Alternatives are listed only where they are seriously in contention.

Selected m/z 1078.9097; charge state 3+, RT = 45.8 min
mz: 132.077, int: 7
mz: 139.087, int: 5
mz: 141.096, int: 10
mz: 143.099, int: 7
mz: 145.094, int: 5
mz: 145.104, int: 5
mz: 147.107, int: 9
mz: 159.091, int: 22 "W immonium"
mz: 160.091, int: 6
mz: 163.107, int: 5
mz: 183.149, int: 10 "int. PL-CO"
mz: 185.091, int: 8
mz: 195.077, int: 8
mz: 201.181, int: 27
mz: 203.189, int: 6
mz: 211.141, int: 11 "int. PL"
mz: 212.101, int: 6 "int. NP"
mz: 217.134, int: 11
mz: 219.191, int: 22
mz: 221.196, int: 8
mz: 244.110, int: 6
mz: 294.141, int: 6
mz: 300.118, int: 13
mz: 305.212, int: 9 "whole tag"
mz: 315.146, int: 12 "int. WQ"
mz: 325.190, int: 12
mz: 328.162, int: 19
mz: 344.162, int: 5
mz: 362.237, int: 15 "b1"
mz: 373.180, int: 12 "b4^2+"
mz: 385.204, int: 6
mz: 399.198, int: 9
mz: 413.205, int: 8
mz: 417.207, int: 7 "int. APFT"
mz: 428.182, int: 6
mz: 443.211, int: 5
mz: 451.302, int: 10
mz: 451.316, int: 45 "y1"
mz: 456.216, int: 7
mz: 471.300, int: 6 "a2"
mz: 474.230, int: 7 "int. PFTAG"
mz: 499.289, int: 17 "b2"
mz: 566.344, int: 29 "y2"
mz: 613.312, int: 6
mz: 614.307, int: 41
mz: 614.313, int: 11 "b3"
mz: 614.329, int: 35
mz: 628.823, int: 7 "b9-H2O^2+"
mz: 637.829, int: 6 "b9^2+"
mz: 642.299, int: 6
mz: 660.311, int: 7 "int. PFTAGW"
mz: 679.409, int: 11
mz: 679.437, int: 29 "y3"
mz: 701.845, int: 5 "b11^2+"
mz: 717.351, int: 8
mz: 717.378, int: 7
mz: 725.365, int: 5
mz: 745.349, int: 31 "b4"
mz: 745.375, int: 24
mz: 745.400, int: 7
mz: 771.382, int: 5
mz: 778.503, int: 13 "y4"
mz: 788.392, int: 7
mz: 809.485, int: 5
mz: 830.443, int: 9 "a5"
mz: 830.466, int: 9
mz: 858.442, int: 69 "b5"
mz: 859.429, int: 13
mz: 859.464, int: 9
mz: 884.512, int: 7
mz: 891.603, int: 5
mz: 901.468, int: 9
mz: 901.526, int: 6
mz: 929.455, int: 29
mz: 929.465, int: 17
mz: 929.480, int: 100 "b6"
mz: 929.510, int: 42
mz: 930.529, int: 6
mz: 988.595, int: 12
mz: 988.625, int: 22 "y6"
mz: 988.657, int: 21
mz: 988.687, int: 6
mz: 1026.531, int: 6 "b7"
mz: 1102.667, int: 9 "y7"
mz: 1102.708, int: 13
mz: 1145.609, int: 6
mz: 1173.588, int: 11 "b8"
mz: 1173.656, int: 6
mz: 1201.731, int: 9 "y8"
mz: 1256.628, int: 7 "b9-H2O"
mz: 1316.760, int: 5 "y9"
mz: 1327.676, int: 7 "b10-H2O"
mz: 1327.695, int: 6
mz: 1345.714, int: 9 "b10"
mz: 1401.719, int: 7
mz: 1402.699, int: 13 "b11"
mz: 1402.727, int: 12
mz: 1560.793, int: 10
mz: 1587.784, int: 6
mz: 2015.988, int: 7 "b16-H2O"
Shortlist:
#1 [iTRAQ8plex]-GHDMLAPFTAGWQTTDVNPLVIDK[iTRAQ8plex]: almost certain
Formula: C132[13C]14H228N36[15N]2O42S
Monoisotopic mass: 3233.7004 Da
Backbone bonds with an ion: 19 of 23
Neutral mass: 3233.707 Da

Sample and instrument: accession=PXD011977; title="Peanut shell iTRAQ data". The sample derives from Arachis hypogaea. Recorded for this sample: run type: fraction series; material: shell; extract: high-pH reversed-phase peptide fraction; itraq channels: mixed treatment conditions. Protein cleavage by trypsin. The spectra were recorded on TripleTOF 5600.